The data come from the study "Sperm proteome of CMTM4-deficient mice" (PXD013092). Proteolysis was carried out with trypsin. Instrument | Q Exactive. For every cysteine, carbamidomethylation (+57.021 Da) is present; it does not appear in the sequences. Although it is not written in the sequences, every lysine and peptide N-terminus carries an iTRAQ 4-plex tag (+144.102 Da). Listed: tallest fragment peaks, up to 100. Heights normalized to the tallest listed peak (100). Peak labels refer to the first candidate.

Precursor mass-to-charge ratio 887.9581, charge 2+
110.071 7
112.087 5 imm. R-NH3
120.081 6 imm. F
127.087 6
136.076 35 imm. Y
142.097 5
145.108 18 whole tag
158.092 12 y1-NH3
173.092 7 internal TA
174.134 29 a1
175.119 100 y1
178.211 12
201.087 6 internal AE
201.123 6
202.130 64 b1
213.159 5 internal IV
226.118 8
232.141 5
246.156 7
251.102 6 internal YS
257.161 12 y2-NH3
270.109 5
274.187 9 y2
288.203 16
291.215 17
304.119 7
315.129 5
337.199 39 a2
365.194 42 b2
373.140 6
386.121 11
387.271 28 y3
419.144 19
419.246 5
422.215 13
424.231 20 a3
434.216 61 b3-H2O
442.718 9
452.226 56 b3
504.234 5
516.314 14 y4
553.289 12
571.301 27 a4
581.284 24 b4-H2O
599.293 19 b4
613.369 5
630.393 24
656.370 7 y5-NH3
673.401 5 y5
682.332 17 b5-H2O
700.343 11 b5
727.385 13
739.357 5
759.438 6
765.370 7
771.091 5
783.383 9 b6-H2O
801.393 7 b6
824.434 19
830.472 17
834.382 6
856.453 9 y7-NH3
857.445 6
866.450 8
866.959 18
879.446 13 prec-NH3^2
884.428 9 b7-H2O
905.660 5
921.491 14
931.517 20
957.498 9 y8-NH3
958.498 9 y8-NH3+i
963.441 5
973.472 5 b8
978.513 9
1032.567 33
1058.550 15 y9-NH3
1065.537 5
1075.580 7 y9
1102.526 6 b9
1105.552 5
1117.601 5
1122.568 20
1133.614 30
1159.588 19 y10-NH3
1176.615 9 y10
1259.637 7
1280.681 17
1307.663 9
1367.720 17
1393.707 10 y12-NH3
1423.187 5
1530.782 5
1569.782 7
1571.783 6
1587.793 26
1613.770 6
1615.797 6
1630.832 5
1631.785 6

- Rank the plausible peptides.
  GYSFTTTAER(cit)EIVR
Confidence: 90%

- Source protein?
  Actin, cytoplasmic 2 (Actg1, P63260), residues 197 to 210; number of other genes with the same peptide: 1.

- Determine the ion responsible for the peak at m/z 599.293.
  m/z 599.293 represents b4, namely the first 4 residues (GYSF), charge 1+.